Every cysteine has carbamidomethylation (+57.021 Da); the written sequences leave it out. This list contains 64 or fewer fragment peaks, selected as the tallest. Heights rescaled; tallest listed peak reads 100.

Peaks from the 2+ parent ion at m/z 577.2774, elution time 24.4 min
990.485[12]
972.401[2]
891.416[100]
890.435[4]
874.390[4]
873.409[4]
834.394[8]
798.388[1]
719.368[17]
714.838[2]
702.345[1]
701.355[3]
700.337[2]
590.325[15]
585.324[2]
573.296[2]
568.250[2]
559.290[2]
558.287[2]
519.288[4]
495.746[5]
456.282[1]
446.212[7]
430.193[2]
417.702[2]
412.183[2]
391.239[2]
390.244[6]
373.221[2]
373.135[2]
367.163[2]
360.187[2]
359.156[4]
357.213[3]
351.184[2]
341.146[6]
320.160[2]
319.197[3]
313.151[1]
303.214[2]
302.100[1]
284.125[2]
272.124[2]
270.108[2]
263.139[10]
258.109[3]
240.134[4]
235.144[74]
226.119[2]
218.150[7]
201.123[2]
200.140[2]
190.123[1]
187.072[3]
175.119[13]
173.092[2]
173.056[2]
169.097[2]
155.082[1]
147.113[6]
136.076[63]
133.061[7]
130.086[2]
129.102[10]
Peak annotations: 175.119: y1 +R, 303.214: y2 +K, 390.244: y3 +S, 519.288: y4 +Q[Deamidated], 590.325: y5 +A, 719.368: y6 +E, 360.187: y6(2+), 834.394: y7 +D, 417.702: y7(2+), 891.416: y8 +G, 446.212: y8(2+), 990.485: y9 +V, 495.746: y9(2+), 263.139: b2 +YV, 320.160: b3 +G, 373.221: y3-NH3, 573.296: y5-NH3, 701.355: y6-H2O, 702.345: y6-NH3, 351.184: y6-H2O(2+), 873.409: y8-H2O, 874.390: y8-NH3, 235.144: a2, 173.056: internal GD, 272.124: internal VGD, 302.100: internal GDE, 373.135: internal GDEA, 136.076: immonium Y
Top candidate: YVGDEAQ[Deamidated]SKR
Confidence: very high
PTMs: deamidation on Q7; Formula: C48H76N14O19; Error: -0.8 ppm; Cleavages seen: 9 of 9

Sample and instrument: Organism of origin: Homo sapiens. The sample: clinical group: histologically normal; time: fetal; material: heart; extract: basic reversed-phase peptide fractionation; method: basic reversed-phase fractionation, LTQ Orbitrap Elite; fraction: 17. Fragmentation method: HCD.